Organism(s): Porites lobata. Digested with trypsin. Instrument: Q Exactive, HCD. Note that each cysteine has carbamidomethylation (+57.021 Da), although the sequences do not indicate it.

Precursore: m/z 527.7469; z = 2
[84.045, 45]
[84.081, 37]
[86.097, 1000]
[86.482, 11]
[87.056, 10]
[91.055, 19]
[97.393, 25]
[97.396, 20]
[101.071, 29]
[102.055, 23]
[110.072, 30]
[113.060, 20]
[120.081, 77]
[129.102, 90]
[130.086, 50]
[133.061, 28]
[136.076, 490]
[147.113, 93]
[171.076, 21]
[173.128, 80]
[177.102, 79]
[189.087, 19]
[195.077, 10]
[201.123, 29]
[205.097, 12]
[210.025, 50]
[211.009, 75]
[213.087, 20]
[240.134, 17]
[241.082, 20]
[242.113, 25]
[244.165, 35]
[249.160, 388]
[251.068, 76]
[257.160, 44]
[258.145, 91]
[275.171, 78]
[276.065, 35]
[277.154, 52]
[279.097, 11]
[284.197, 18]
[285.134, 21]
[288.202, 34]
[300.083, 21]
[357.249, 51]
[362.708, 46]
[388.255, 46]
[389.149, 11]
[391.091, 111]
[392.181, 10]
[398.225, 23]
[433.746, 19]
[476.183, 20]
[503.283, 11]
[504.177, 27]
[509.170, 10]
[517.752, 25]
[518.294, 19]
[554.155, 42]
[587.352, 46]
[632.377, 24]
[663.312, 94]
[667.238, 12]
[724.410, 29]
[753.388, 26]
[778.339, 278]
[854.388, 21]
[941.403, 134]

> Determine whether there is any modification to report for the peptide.
No modification to report.

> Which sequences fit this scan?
{"IYDCDIQK": "near certain"}

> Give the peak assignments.
* 147.113 = y1
* 275.171 = y2
* 388.255 = y3
* 503.283 = y4
* 663.312 = y5
* 778.339 = y6
* 941.403 = y7
* 277.154 = b2
* 392.181 = b3
* 667.238 = b5
* 129.102 = y1-H2O
* 130.086 = y1-NH3
* 257.160 = y2-H2O
* 258.145 = y2-NH3
* 249.160 = a2
* 276.065 = DC internal
* 279.097 = YD internal
* 389.149 = CDI internal
* 391.091 = DCD internal
* 504.177 = DCDI internal
* 554.155 = YDCD internal
* 84.045 = immonium Q-NH3
* 84.081 = immonium K-NH3
* 86.097 = immonium L/I
* 101.071 = immonium Q
* 136.076 = immonium Y